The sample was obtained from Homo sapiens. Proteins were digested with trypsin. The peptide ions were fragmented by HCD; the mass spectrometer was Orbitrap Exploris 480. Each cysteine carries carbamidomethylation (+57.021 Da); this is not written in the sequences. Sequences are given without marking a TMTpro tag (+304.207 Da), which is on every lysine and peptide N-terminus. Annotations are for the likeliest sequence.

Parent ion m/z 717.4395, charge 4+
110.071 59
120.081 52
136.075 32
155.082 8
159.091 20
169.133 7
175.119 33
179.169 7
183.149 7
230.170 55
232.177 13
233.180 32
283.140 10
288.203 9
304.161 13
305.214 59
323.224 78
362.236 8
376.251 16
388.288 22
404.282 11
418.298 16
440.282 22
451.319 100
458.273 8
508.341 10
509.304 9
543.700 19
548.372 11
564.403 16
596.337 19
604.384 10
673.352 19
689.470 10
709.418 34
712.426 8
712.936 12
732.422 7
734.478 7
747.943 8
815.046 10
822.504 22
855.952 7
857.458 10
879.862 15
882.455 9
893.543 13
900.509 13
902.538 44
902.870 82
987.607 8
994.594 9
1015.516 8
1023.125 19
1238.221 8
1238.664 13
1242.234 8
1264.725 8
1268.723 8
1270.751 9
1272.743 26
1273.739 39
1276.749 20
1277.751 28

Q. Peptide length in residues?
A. 15 amino acid residues.

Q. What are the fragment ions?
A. 451.319 = y1 | 815.046 = y6(2+) | 543.700 = y6(3+) | 987.607 = y9(2+) | 1023.125 = y10(2+) | 362.236 = b1 | 509.304 = b2 | 596.337 = b3 | 709.418 = b4 | 822.504 = b5 | 893.543 = b6 | 994.594 = b7 | 1238.664 = b9 | 900.509 = b11(2+) | 712.936 = prec-H2O(4+) | 120.081 = imm. F | 305.214 = cleaved tag

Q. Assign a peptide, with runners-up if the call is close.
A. GFSLLATEDKEALKK (98%)